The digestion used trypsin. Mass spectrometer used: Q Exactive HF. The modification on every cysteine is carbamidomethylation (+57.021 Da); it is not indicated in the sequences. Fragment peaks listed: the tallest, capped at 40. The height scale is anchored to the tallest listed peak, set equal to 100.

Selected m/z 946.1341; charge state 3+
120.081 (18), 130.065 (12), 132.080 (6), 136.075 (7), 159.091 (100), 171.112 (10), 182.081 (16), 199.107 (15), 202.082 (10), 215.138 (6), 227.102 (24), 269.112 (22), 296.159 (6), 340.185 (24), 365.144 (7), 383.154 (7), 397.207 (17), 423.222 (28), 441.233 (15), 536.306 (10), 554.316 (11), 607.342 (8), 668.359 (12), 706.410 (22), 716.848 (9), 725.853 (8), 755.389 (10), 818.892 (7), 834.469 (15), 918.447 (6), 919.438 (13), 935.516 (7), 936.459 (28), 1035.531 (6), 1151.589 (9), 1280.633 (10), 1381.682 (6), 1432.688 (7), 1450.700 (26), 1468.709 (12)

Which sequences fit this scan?
1. TPPTPLVQTSEETSWFVPELTLNSY (prob. 99%)

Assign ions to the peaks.
m/z 120.081: imm F
m/z 136.075: imm Y
m/z 159.091: imm W
m/z 171.112: a_2
m/z 182.081: y_1
m/z 199.107: b_2
m/z 202.082: int. NS
m/z 215.138: int. LT
m/z 227.102: int. PE
m/z 269.112: y_2
m/z 296.159: b_3
m/z 340.185: int. PEL
m/z 365.144: y_3-H2O
m/z 383.154: y_3
m/z 397.207: b_4
m/z 441.233: int. PELT
m/z 554.316: int. PELTL
m/z 607.342: b_6
m/z 668.359: int. PELTLN
m/z 706.410: b_7
m/z 834.469: b_8
m/z 918.447: y_8-H2O
m/z 919.438: y_8-NH3
m/z 935.516: b_9
m/z 936.459: y_8
m/z 1035.531: y_9
m/z 1151.589: b_11
m/z 1280.633: b_12
m/z 1381.682: b_13
m/z 1450.700: b_14-H2O
m/z 1468.709: b_14

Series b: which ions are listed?
b2, b3, b4, b6, b7, b8, b9, b11, b12, b13 and b14.

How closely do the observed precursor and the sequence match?
Expected m/z 946.1358; deviation -1.8 ppm.